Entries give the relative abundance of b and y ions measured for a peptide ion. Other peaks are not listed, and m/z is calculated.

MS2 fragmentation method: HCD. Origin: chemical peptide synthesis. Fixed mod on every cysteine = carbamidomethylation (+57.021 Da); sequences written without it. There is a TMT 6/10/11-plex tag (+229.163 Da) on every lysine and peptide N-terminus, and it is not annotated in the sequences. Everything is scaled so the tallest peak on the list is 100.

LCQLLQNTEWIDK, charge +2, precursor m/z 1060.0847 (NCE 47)
343.2543 97 b(1)
376.2757 100 y(1)
491.3027 23 y(2)
503.2849 83 b(2)
604.3867 12 y(3)
631.3435 95 b(3)
744.4276 43 b(4)
790.4661 6 y(4)
857.5116 16 b(5)
919.5087 1 y(5)
985.5702 7 b(6)
1020.5563 1 y(6)
1099.6132 3 b(7)

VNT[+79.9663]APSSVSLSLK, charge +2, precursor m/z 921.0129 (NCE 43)
329.2386 92 b(1)
376.2757 100 y(1)
443.2816 66 b(2)
489.3598 35 y(2)
525.3239 8 y(8)^2
576.3918 56 y(3)
689.4759 18 y(4)
776.5079 30 y(5)
875.5764 7 y(6)
962.6083 6 y(7)
1049.6404 4 y(8)
1146.6931 22 y(9)
1217.7302 5 y(10)

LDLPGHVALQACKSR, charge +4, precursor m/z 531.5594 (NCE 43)
175.1190 10 y(1)
262.1510 2 y(2)
310.2081 1 y(3)^2
343.2543 11 b(1)
390.2234 2 y(4)^2
425.7419 4 y(5)^2
431.7528 17 b(6)^2
458.2812 100 b(2)
466.9328 4 y(10)^3
489.7712 9 y(6)^2
516.8056 4 b(8)^2
518.2908 2 y(12)^3
546.3133 17 y(7)^2
571.3653 47 b(3)
581.8318 60 y(8)^2
619.4089 1 y(3)
631.3660 36 y(9)^2
668.4180 9 b(4)
699.8955 3 y(10)^2
725.4395 56 b(5)
728.4062 6 y(11)^2
776.9326 3 y(12)^2
779.4395 2 y(4)
850.4766 4 y(5)
862.4984 2 b(6)
978.5352 3 y(6)
1091.6193 2 y(7)
1162.6564 3 y(8)
1261.7249 1 y(9)

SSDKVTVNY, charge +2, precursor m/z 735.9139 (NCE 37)
182.0812 7 y(1)
296.1241 9 y(2)
317.2022 16 b(1)
404.2343 7 b(2)
438.7632 30 b(4)^2
488.2974 46 b(5)^2
519.2612 96 b(3)
538.8212 100 b(6)^2
588.3555 40 b(7)^2
645.3769 51 b(8)^2
876.5191 11 b(4)
952.5665 14 y(6)
975.5875 8 b(5)
1067.5934 2 y(7)
1076.6353 6 b(6)
1154.6255 6 y(8)
1175.7036 2 b(7)

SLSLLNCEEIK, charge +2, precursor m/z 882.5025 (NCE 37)
317.2022 33 b(1)
376.2757 100 y(1)
430.2863 23 b(2)
489.3598 29 y(2)
517.3184 47 b(3)
618.4024 18 y(3)
630.4024 37 b(4)
743.4865 28 b(5)
747.4450 6 y(4)
857.5294 19 b(6)
907.4756 17 y(5)
1017.5601 7 b(7)
1021.5186 26 y(6)
1134.6027 17 y(7)
1146.6027 7 b(8)
1247.6866 7 y(8)
1275.6453 19 b(9)
1334.7188 9 y(9)
1388.7292 9 b(10)

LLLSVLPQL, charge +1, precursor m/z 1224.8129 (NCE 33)
343.2543 94 b(1)
357.2133 18 y(3)
456.3383 49 b(2)
569.4224 40 b(3)
656.4544 98 b(4)
755.5228 100 b(5)
868.6069 97 b(6)
1093.7183 32 b(8)

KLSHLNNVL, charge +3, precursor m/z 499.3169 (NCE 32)
132.1019 4 y(1)
231.1703 6 y(2)
394.2757 6 b(3)^2
462.8052 89 b(4)^2
519.3472 40 b(5)^2
576.3687 43 b(6)^2
633.3901 100 b(7)^2
682.9244 4 b(8)^2

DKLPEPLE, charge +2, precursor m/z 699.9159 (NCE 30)
261.1445 4 y(2)
345.1971 14 b(1)
358.1973 35 y(3)
456.7996 6 b(4)^2
521.3209 100 b(5)^2
569.8472 23 b(6)^2
584.2926 8 y(5)
626.3893 62 b(7)^2
697.3767 1 y(6)
702.4550 4 b(2)
815.5391 9 b(3)
1041.6345 12 b(5)
1054.6345 3 y(7)

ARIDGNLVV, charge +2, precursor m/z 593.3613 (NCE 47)
118.0863 7 y(1)
217.1547 7 y(2)
301.2073 11 b(1)
343.2133 98 b(4)^2
371.7241 22 b(5)^2
428.7455 100 b(6)^2
457.3084 10 b(2)
485.2876 12 b(7)^2
570.3925 4 b(3)
685.4194 27 b(4)
742.4409 9 b(5)
856.4838 70 b(6)
885.5153 2 y(8)
969.5679 5 b(7)

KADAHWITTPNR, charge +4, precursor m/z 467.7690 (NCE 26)
175.1190 2 y(1)
327.8676 6 b(5)^3
386.2146 10 y(3)
387.2497 17 b(3)^2
389.8940 35 b(6)^3
422.7683 9 b(4)^2
427.5887 13 b(7)^3
444.2403 2 y(7)^2
461.2713 5 b(8)^3
487.2623 9 y(4)
491.2977 100 b(5)^2
494.9538 1 b(9)^3
548.2883 5 y(9)^2
584.3374 13 b(6)^2
588.3100 55 y(5)
640.8794 2 b(7)^2
701.3940 20 y(6)
844.5293 1 b(4)
887.4734 4 y(7)

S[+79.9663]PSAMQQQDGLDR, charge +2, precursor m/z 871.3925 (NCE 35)
175.1190 60 y(1)
290.1459 4 y(2)
397.1686 52 b(1)
460.2514 100 y(4)
575.2784 5 y(5)
652.2905 3 b(4)
673.3119 2 y(12)^2
783.3309 4 b(5)
911.3895 3 b(6)
959.4541 8 y(8)
1090.4946 6 y(9)
1161.5317 5 y(10)
1248.5637 4 y(11)
1282.5337 2 b(9)
1345.6165 27 y(12)
1452.6392 2 b(11)

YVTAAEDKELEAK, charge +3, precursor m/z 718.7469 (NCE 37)
376.2757 32 y(1)
393.2336 83 b(1)
447.3128 52 y(2)
492.3019 47 b(2)
576.3555 27 y(3)
588.3737 100 y(6)^2
593.3496 30 b(3)
645.8871 19 y(7)^2
664.3867 26 b(4)
668.8793 11 b(8)^2
689.4395 29 y(4)
710.4084 8 y(8)^2
733.4006 30 b(9)^2
735.4238 20 b(5)
745.9269 15 y(9)^2
781.4455 17 y(10)^2
789.9426 14 b(10)^2
818.4821 17 y(5)
831.9694 37 y(11)^2
854.4639 28 b(11)^2
864.4664 16 b(6)
881.5035 36 y(12)^2
889.9825 10 b(12)^2
979.4934 42 b(7)
1175.7400 3 y(6)
1290.7670 3 y(7)
1465.7938 1 b(9)
1490.8467 4 y(9)
1561.8838 2 y(10)
1578.8779 1 b(10)
1662.9314 2 y(11)